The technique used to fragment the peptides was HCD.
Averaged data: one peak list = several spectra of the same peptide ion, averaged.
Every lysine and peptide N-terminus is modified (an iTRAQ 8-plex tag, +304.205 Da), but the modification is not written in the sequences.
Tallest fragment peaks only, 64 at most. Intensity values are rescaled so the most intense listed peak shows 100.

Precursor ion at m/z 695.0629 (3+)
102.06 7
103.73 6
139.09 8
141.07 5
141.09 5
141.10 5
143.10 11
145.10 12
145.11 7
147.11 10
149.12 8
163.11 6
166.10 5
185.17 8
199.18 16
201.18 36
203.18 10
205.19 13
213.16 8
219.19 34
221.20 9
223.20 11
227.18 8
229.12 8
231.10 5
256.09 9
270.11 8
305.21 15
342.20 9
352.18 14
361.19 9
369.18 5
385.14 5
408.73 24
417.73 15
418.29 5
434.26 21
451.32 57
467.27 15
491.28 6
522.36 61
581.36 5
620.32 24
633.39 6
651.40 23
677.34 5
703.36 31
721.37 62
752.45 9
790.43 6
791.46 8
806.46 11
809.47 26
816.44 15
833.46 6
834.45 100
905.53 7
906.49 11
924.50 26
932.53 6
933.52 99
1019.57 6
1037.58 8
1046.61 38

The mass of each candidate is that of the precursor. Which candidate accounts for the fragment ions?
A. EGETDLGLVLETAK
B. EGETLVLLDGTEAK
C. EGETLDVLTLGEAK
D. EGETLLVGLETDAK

Best fit: B
The b and y ion matches total 7 for A, 14 for B, 8 for C and 9 for D.

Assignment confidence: 0.99
Identified fragments:
y1: 451.32
y2: 522.36
y3: 651.40
y4: 752.45
y5: 809.47
y6: 924.50
y7: 1037.58
b1: 434.26
b2: 491.28
b3: 620.32
b4: 721.37
b5: 834.45
b6: 933.52
b7: 1046.61
y3-H2O: 633.39
y5-H2O: 791.46
y6-H2O: 906.49
y7-H2O: 1019.57
b4-H2O: 703.36
b5-H2O: 816.44
a5: 806.46
a6: 905.53
int LV-CO: 185.17
int LL-CO: 199.18
int LV: 213.16
int LL: 227.18
int LD: 229.12
int ET: 231.10
int LLD: 342.20
E immonium: 102.06
whole tag: 305.21